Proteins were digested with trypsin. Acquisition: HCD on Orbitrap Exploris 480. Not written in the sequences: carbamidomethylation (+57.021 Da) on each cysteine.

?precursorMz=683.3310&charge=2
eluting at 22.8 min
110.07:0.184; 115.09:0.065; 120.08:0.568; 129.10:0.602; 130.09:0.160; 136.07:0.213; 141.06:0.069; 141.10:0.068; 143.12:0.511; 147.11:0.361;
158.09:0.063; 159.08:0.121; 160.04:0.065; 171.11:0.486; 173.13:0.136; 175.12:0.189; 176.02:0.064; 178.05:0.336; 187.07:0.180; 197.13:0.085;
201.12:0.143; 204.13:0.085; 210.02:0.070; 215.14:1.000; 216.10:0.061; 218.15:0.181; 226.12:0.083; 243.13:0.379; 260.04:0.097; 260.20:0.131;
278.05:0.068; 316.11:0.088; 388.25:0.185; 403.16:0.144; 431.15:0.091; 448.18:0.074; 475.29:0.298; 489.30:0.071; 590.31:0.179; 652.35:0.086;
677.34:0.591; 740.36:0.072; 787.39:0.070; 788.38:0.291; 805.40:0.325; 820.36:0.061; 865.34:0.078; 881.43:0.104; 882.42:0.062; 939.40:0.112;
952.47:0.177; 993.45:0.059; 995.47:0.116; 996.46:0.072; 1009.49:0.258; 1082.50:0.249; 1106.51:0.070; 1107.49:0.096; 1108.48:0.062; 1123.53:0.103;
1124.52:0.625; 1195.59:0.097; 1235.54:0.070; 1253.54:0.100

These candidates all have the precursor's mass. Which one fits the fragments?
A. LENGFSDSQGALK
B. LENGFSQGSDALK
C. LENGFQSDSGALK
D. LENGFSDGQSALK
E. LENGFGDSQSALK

C - LENGFQSDSGALK.

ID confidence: 90%
Identified fragments: {"a2": 215.14, "y1-H2O": 129.10, "y7": 677.34, "immonium F": 120.08, "b2": 243.13, "y1": 147.11, "y8": 805.40, "y5": 475.29, "y8-NH3": 788.38, "y10": 1009.49, "y4": 388.25, "y6": 590.31, "y9": 952.47, "y1-NH3": 130.09, "y2": 260.20, "y11": 1123.53, "ENGF internal": 448.18, "y8-H2O": 787.39, "y11-NH3": 1106.51, "QS internal": 216.10}
Likely interfering peptide: AVLSNNDYTAVAK, charge 2, m/z 683.36; its peaks: b2 171.11, y2 218.15, y8 881.43, y9 995.47, y10 1082.50, y11 1195.59